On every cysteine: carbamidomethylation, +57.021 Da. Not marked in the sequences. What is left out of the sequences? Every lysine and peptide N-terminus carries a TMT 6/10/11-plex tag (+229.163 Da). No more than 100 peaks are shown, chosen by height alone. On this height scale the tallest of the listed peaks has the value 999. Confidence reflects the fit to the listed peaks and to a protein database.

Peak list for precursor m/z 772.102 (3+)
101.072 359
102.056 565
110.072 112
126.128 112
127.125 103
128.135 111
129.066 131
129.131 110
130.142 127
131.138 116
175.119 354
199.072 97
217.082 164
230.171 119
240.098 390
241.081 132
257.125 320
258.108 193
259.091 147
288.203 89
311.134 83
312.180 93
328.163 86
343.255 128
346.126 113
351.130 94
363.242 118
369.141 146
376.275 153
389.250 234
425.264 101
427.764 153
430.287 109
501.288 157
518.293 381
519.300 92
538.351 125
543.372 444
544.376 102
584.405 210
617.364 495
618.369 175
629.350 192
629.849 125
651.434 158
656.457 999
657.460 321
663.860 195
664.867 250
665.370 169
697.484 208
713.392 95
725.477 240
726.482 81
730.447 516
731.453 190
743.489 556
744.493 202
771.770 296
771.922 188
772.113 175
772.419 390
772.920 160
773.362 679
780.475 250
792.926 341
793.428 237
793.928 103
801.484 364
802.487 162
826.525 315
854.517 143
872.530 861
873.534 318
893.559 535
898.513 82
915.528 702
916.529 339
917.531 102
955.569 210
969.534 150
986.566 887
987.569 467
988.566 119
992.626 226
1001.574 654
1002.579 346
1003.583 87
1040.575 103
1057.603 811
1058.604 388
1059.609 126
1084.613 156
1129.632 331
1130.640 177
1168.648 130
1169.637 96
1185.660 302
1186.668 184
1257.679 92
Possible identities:
1. LSLLSEEQQAANALVETIR (99%)
Share of listed intensity explained: 69%
Bond coverage: 18 of 18
Organism: Rattus norvegicus
Observed mass: 2313.284 Da
Stretches of unproven order: none
Peak identities: y1 at 175.12, y2 at 288.20, y3 at 389.25, y4 at 518.29, y5 at 617.36, y6 at 730.45, y7 at 801.48, y8 at 915.53, y9 at 986.57, y10 at 1057.60, y11 at 1185.66, b1 at 343.26, b2 at 430.29, b3 at 543.37, b4 at 656.46, b5 at 743.49, b6 at 872.53, b7 at 1001.57, b8 at 1129.63, b9 at 1257.68, y9-17 at 969.53, y10-17 at 1040.58, b5-18 at 725.48, b6-18 at 854.52, SE-18 internal at 199.07, SE internal at 217.08, EQ-18 internal at 240.10, EE-18 internal at 241.08, QQ internal at 257.13, EQ internal at 258.11, EE internal at 259.09, QQA internal at 328.16, SEE internal at 346.13, imm(Q) at 101.07, imm(E) at 102.06, tag ion at 230.17, tag reporter at 126.13, tag reporter at 127.13, tag reporter at 128.14, tag reporter at 129.13, tag reporter at 130.14, tag reporter at 131.14, y4 13C at 519.30, b3 13C at 544.38, y5 13C at 618.37, b4 13C at 657.46, b5-18 13C at 726.48, y6 13C at 731.45, b5 13C at 744.49, y7 13C at 802.49, b6 13C at 873.53, y8 13C at 916.53, y8 13C2 at 917.53, y9 13C at 987.57, y9 13C2 at 988.57, b7 13C at 1002.58, b7 13C2 at 1003.58, y10 13C at 1058.60, y10 13C2 at 1059.61, b8 13C at 1130.64, y11 13C at 1186.67

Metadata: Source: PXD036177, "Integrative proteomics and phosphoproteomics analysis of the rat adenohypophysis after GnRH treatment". Source organism: Rattus norvegicus. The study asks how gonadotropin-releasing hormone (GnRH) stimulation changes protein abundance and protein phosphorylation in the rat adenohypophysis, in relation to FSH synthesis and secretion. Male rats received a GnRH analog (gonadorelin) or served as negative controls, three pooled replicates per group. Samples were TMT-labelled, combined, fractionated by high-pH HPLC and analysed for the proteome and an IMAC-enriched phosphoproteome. Conditions of this sample: material: adenohypophysis; multiplexed conditions: negative control and GnRH (gonadorelin) treated. Digestion enzyme: trypsin. Instrument: Q Exactive HF (fragmentation by HCD).